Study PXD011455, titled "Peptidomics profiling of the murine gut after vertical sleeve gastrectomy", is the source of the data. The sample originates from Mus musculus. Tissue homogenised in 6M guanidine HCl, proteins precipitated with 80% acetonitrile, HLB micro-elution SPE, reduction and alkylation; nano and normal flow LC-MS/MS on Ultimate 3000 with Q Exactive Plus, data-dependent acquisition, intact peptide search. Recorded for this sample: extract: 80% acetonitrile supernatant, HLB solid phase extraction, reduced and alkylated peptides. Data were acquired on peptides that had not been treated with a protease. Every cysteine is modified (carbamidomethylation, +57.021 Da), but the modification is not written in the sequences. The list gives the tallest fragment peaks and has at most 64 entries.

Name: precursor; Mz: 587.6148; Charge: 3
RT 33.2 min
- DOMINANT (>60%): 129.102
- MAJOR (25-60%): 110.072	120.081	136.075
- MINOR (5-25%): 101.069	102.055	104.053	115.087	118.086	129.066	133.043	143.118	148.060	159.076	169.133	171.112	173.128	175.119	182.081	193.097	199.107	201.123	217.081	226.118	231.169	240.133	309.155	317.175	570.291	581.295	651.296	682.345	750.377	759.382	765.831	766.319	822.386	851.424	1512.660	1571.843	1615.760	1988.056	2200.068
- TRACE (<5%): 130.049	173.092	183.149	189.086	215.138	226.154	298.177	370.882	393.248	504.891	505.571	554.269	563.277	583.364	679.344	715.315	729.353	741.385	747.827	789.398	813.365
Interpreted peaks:
* 102.055 = imm. E
* 110.072 = imm. H
* 118.086 = y1
* 133.043 = imm. C(cam)
* 171.112 = a2
* 199.107 = b2
* 231.169 = y2
* 298.177 = b3
* 750.377 = b7
* 765.831 = b14++
* 813.365 = b15-H2O++
* 822.386 = b15++
* 851.424 = b8
* 1512.660 = b14-H2O
Shortlist:
#1 TPVSEHVTKCCSGSLV: fairly confident
Mods: only the fixed ones
Chemical formula: C72H121N21O26S2
Share of listed intensity explained: 27%
Bonds covered: 6 of 15
From protein: Albumin (Alb, P07724)
Position in protein: 491-506
Observed mass: 1759.823 Da